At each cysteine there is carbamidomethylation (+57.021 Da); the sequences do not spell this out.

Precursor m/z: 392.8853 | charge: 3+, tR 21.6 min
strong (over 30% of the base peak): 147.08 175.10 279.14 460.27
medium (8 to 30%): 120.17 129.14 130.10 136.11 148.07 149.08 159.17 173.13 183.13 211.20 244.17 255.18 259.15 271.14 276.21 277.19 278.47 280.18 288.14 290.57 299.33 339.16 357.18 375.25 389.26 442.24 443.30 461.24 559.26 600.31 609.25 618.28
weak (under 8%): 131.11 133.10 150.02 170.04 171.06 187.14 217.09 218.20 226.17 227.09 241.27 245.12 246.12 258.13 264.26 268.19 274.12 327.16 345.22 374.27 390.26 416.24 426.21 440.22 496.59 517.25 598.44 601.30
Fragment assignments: y1 175.10; b2-H2O 226.17; b2 244.17; b4^2 259.15; y2-NH3 or y5-H2O^2 271.14; y2 288.14; b3-H2O 339.16; b3 357.18; y3 389.26; y3 isotope 390.26; y4-H2O 442.24; y4 460.27; y4 isotope 461.24; b4 517.25; y5 559.26; b5-H2O 600.31; b5 618.28
Best match: DKLCTVATLR (prob. 0.99)
Mods: only the fixed ones
Molecular formula: C49H89N15O16S
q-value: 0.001
Species: Homo sapiens
Neutral mass: 1175.634 Da
Specificity: one end was not made by the enzyme

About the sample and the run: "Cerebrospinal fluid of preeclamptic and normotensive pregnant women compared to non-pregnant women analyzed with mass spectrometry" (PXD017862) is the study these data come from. Origin (species): Homo sapiens. The study asks whether pregnancy-related proteins in cerebrospinal fluid are associated with preeclampsia. CSF collected at spinal anesthesia from preeclamptic women, normotensive pregnant women and non-pregnant women was compared by label-free proteomics. The sample: material: cerebrospinal fluid; clinical group: non-pregnant. Protease used: trypsin. Recorded with HCD fragmentation (instrument: Orbitrap Fusion Lumos). Expect fragment mass errors of up to 0.5 m/z.